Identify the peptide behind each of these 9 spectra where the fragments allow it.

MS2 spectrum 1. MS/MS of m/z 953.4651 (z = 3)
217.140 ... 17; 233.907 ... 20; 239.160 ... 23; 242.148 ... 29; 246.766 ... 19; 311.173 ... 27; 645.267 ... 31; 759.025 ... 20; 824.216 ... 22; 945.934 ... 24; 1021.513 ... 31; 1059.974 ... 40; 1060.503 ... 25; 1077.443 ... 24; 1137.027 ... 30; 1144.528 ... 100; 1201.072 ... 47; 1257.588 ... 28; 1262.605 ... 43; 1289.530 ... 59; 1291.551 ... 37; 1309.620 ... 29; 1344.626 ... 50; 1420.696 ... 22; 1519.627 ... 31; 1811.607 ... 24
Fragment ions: no ion series assigned
Possible sequences: none found

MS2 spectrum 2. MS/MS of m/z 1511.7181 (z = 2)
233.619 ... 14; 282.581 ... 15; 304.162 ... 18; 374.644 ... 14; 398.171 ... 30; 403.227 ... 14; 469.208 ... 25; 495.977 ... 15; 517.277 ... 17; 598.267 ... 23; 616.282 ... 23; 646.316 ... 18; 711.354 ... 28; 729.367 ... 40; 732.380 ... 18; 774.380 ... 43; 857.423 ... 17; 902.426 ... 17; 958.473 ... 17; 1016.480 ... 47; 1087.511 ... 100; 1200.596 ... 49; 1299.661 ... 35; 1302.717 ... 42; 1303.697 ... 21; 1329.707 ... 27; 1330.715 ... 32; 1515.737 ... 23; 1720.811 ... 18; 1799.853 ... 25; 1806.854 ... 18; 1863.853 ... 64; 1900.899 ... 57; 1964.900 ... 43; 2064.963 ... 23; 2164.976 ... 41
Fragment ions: {"y2": 304.16, "b3": 398.17, "y3": 403.23, "b4": 469.21, "y4": 517.28, "b5-H2O": 598.27, "b5": 616.28, "y5": 646.32, "b6-H2O": 711.35, "b6": 729.37, "y7": 774.38, "b7": 857.42, "y8": 902.43, "b8": 958.47, "y9": 1016.48, "y10": 1087.51, "y11": 1200.60, "y12": 1299.66, "y14": 1515.74, "y18-CH4SO": 1799.85, "y17": 1806.85, "y18": 1863.85, "y19-CH4SO": 1900.90, "y19": 1964.90, "y21": 2164.98}
Possible sequences:
1. SYFAFLQTVTGSGM(ox)SEVIANQGAENVER selected as M+1 (99%)
Modifications: oxidation on M14; Protein's organism: Homo sapiens; Residues the ladder does not order: S1-F3, S12-M14, S15-E16, G22-A23, E27-R28

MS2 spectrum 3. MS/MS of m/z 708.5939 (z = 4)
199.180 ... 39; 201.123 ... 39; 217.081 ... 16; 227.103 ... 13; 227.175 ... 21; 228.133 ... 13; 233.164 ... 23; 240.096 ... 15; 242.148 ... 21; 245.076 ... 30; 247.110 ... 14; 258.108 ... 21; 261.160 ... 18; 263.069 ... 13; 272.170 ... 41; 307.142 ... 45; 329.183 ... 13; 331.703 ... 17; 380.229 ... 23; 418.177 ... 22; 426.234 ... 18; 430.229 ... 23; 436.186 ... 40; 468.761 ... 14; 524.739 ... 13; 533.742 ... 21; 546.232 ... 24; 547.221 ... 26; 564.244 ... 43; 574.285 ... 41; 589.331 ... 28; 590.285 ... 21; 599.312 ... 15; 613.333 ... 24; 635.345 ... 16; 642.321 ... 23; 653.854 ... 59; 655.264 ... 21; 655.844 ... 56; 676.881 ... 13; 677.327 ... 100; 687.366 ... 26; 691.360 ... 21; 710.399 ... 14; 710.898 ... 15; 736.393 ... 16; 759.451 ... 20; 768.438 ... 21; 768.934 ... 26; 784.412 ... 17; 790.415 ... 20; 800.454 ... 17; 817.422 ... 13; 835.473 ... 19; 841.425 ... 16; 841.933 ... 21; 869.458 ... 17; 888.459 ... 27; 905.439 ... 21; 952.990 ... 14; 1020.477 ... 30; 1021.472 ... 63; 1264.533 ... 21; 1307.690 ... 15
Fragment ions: {"a2": 199.18, "b2": 227.18, "y2": 307.14, "y3-H2O": 418.18, "y3": 436.19, "b8++": 468.76, "y4-H2O": 546.23, "y4-NH3": 547.22, "y4": 564.24, "b10++": 589.33, "b11++": 653.85, "y5": 677.33, "b12++": 710.40, "b12++ isotope": 710.90, "b6": 736.39, "y6": 790.42, "b7": 835.47, "b14++": 841.43, "b14++ isotope": 841.93, "y7": 905.44, "y8": 1020.48, "y8 isotope": 1021.47, "y10": 1264.53}
Possible sequences:
1. LLDKEHVTLQELM(ox)DEDDILQEC(cam)K selected as M+1 (99%)
Modifications: oxidation on M13 and carbamidomethylation on C22; Protein's organism: Homo sapiens; Residues the ladder does not order: D3-H6, L9-Q10, C22-K23

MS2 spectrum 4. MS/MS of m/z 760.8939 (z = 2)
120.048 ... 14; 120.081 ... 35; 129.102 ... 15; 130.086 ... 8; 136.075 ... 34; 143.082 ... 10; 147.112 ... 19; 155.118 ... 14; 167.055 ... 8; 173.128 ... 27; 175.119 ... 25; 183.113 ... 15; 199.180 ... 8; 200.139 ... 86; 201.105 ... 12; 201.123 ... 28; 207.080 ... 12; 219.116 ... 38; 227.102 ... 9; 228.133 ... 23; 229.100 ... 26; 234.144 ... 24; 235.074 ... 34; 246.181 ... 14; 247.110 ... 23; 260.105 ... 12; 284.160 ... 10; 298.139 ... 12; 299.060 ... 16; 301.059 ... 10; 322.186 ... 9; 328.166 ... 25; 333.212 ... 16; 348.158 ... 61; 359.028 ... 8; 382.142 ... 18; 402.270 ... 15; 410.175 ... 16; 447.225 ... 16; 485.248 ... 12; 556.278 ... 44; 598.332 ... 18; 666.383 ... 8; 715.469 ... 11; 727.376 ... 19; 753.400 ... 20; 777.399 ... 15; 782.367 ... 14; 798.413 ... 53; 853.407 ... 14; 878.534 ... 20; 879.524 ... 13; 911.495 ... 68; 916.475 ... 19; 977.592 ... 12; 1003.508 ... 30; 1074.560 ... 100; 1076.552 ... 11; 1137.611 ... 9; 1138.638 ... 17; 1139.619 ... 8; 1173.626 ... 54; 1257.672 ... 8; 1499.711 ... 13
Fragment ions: {"F immonium": 120.08, "Y immonium": 136.08, "a2": 173.13, "y1": 175.12, "b2-H2O": 183.11, "b2": 201.12, "int(M(ox)V-CO)": 219.12, "int(M(ox)V)": 247.11, "b3-CH4SO": 284.16, "y2": 322.19, "b3": 348.16, "int(M(ox)VY)": 410.18, "b4": 447.23, "y3": 485.25, "y4": 598.33, "y5": 727.38, "y6": 798.41, "y7": 911.50, "y8": 1074.56, "y9": 1173.63}
Possible sequences:
1. SLM(ox)VYIAEIYFR (99%)
Modifications: oxidation on M3; Mass error: -0.8 ppm; Protein's organism: Homo sapiens; Residues the ladder does not order: S1-L2

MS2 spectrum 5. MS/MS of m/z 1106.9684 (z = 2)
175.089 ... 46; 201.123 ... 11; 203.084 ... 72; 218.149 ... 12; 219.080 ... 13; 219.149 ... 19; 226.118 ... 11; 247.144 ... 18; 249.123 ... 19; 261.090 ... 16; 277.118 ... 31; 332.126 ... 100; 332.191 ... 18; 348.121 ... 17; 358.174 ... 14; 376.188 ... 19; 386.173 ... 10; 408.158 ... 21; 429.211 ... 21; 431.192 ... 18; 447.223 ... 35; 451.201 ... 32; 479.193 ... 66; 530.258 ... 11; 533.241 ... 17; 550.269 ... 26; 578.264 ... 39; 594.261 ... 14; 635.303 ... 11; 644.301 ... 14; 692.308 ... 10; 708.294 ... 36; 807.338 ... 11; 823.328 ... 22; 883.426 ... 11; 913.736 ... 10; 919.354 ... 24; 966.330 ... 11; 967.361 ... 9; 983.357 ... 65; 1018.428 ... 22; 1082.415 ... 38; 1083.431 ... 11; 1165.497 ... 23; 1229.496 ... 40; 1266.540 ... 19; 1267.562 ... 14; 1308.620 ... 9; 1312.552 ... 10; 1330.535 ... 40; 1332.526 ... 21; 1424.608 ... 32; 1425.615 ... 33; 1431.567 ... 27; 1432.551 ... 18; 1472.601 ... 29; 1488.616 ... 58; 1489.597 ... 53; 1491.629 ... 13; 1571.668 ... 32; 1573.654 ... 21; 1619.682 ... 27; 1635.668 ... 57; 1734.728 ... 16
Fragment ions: {"a2": 175.09, "y2-NH3": 201.12, "b2": 203.08, "y2": 218.15, "int(FV-CO)": 219.15, "int(FV)": 247.14, "int(TF)": 249.12, "int(ME)": 261.09, "int(EF)": 277.12, "b3": 332.13, "y3": 332.19, "int(EFV-H2O)": 358.17, "int(EFV)": 376.19, "int(MEF)": 408.16, "y4-H2O": 429.21, "y4": 447.22, "a4": 451.20, "b4": 479.19, "y5-CH4SO": 530.26, "a5": 550.27, "b5": 578.26, "y5": 594.26, "y6-CH4SO": 644.30, "y6": 708.29, "y7": 823.33, "y8-CH4SO": 919.35, "y8-NH3": 966.33, "y8": 983.36, "y9-CH4SO": 1018.43, "y9": 1082.42, "y9 isotope": 1083.43, "y10-CH4SO": 1165.50, "y10": 1229.50, "y11-CH4SO": 1266.54, "y11-CH4SO isotope": 1267.56, "y11-H2O": 1312.55, "y11": 1330.54, "y13-CH4SO": 1424.61, "y13-CH4SO isotope": 1425.62, "y12": 1431.57, "y12 isotope": 1432.55, "y13": 1488.62, "y13 isotope": 1489.60, "y14-CH4SO": 1571.67, "b14": 1619.68, "y14": 1635.67, "y15": 1734.73}
Possible sequences:
1. AMEFVFGTTFVC(cam)DNM(ox)DNAK (99%)
Modifications: carbamidomethylation on C12 and oxidation on M15; Mass error: -2.4 ppm; Protein's organism: Homo sapiens; Residues the ladder does not order: A1-M2, A18-K19

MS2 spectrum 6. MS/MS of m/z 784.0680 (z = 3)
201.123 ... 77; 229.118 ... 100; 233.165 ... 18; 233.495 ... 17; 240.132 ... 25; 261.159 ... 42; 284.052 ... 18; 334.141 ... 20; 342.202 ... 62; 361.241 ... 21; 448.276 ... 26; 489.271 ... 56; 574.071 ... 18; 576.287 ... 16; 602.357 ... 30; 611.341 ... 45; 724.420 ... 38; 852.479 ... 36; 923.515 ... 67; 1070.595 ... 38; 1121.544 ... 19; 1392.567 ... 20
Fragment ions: {"a2": 201.12, "b2": 229.12, "int(IF-CO)": 233.17, "int(IF)": 261.16, "b3": 342.20, "y3": 361.24, "y4": 448.28, "b4": 489.27, "b5": 602.36, "y5": 611.34, "y6": 724.42, "y7": 852.48, "y8": 923.52, "y9": 1070.60}
Possible sequences:
1. DLIFLIGSMEC(cam)FAQLYSTLK selected as M+1 (99%)
Modifications: carbamidomethylation on C11; Protein's organism: Homo sapiens; Residues the ladder does not order: D1-L2, I6-C11, T18-K20

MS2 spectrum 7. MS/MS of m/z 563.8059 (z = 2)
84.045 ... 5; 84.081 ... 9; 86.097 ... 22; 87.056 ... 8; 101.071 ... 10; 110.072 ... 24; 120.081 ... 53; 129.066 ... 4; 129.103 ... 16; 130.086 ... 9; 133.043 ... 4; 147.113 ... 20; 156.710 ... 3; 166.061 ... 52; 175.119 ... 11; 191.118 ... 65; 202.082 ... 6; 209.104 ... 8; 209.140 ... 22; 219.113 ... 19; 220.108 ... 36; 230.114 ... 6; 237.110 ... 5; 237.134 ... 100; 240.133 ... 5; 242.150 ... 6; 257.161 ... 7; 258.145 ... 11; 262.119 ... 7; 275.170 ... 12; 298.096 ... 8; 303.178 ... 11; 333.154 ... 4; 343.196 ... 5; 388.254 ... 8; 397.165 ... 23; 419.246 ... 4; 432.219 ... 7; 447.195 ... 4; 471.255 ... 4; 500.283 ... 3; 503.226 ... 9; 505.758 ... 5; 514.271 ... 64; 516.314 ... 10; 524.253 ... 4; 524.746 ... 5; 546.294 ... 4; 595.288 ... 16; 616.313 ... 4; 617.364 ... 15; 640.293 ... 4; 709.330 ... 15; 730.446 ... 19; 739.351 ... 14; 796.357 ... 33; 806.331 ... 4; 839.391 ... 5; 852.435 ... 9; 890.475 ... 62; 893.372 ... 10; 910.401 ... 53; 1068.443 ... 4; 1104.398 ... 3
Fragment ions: {"Q-NH3 immonium": 84.05, "K-NH3 immonium": 84.08, "L/I immonium": 86.10, "Q immonium": 101.07, "H immonium": 110.07, "int(GA)": 129.07, "y1-H2O": 129.10, "y1-NH3": 130.09, "C(cam) immonium": 133.04, "y1": 147.11, "a2": 209.14, "int(TGA)": 230.11, "b2": 237.13, "int(LQ)": 242.15, "y2-H2O": 257.16, "y2-NH3": 258.15, "y2": 275.17, "int(HC(cam))": 298.10, "int(ITGA)": 343.20, "y3": 388.25, "b3": 397.17, "y9-NH3++": 505.76, "y9++": 514.27, "y5": 516.31, "y6": 617.36, "y7": 730.45, "b7": 739.35, "b8": 852.44, "y8": 890.48}
Possible sequences:
1. VHC(cam)ITGALQK (99%)
Modifications: carbamidomethylation on C3; Mass error: +0.7 ppm; Protein's organism: Homo sapiens; Residues the ladder does not order: G6-A7

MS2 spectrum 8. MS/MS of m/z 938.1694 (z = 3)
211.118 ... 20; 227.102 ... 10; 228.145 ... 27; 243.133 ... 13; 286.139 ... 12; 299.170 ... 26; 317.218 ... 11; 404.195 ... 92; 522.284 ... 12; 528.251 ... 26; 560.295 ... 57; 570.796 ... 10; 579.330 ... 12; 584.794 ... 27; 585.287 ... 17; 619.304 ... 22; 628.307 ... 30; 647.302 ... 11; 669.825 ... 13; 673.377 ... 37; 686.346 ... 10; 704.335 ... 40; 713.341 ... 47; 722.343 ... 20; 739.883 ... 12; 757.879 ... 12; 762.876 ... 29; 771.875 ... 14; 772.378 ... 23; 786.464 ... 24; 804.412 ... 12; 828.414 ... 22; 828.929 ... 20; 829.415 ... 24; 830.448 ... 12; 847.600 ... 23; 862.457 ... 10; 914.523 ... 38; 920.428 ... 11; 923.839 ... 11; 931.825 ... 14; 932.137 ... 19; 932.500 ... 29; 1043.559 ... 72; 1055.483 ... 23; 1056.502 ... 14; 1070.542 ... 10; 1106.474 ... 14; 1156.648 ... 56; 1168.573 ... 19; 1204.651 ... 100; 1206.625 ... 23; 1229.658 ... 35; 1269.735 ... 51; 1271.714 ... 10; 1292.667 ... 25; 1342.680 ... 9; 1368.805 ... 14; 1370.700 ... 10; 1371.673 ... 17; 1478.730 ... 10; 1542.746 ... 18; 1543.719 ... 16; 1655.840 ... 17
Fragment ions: {"b2-NH3": 211.12, "int(PE)": 227.10, "b2": 228.15, "int(EL)": 243.13, "y3": 404.20, "y8++": 522.28, "b10++": 528.25, "y4": 560.30, "b11++": 584.79, "b11++ isotope": 585.29, "b12-H2O++": 619.30, "b12++": 628.31, "b13-H2O++": 669.83, "y5": 673.38, "b14-H2O++": 713.34, "b14++": 722.34, "b15-H2O++": 762.88, "b15++": 771.88, "b7": 772.38, "y6": 786.46, "b16++": 828.41, "b16++ isotope": 828.93, "b8": 829.42, "y7": 914.52, "precursor-H2O+++": 931.83, "precursor-NH3+++": 932.14, "y8": 1043.56, "b10": 1055.48, "b10 isotope": 1056.50, "y9": 1156.65, "b11": 1168.57, "b22++": 1204.65, "y10": 1269.74, "y23++": 1292.67, "y11": 1368.81, "y24++": 1370.70, "b15": 1542.75, "b16": 1655.84}
Possible sequences:
1. ARPSLC(cam)SGPELSTSVLLEQILRPC(cam)K selected as M+1 (99%)
Modifications: carbamidomethylation on C6 and carbamidomethylation on C24; Protein's organism: Homo sapiens; Residues the ladder does not order: P3-S7, P9-E10, T13-S14, P23-K25

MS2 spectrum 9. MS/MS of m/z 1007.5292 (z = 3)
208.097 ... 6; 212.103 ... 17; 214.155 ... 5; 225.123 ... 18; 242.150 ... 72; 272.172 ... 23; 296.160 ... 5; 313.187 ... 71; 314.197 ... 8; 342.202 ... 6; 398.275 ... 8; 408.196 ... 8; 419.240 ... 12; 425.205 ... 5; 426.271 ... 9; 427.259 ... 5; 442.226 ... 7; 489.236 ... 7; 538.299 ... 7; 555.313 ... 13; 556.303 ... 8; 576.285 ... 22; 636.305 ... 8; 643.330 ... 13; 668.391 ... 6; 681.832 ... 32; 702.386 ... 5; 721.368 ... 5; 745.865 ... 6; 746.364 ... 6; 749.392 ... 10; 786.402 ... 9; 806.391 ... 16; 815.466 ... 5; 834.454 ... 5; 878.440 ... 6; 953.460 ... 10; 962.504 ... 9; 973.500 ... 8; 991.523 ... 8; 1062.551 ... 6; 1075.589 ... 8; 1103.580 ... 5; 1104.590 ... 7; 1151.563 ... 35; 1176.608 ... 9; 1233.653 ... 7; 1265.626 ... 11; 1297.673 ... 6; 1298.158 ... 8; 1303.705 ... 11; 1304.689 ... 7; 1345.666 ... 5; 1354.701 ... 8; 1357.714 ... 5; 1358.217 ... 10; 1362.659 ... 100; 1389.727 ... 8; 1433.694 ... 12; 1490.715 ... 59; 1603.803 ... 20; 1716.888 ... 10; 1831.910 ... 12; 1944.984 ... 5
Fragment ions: {"int(PN)": 212.10, "a2": 214.16, "b2-NH3": 225.12, "b2": 242.15, "y2": 272.17, "b3-NH3": 296.16, "b3": 313.19, "int(LLD)": 342.20, "a4": 398.28, "int(LFM(ox))": 408.20, "y3": 419.24, "b4": 426.27, "int(AIEL)": 427.26, "int(QAIE)": 442.23, "int(M(ox)LLD)": 489.24, "b5": 555.31, "y4": 556.30, "y9++": 576.29, "y5": 643.33, "b6": 668.39, "y11++": 681.83, "y13++": 745.87, "y13++ isotope": 746.36, "y6": 806.39, "b7": 815.47, "y7": 953.46, "b8": 962.50, "b9": 1075.59, "y9": 1151.56, "b11": 1303.71, "b11 isotope": 1304.69, "y24-CH4SO++": 1357.71, "y24-CH4SO++ isotope": 1358.22, "y11": 1362.66, "y24++": 1389.73, "y12": 1433.69, "y13": 1490.72, "y14": 1603.80, "y15": 1716.89, "y16": 1831.91, "y17": 1944.98}
Possible sequences:
1. IQAIELFM(ox)LLDLLGAPNPTFYSHFPR selected as M+1 (99%)
Modifications: oxidation on M8; Protein's organism: Homo sapiens; Residues the ladder does not order: I1-Q2, P16-N17, P18-T19, P25-R26

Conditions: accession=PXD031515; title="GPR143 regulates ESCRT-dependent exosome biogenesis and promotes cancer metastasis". The analysed material came from Homo sapiens. Instrument used: Q Exactive.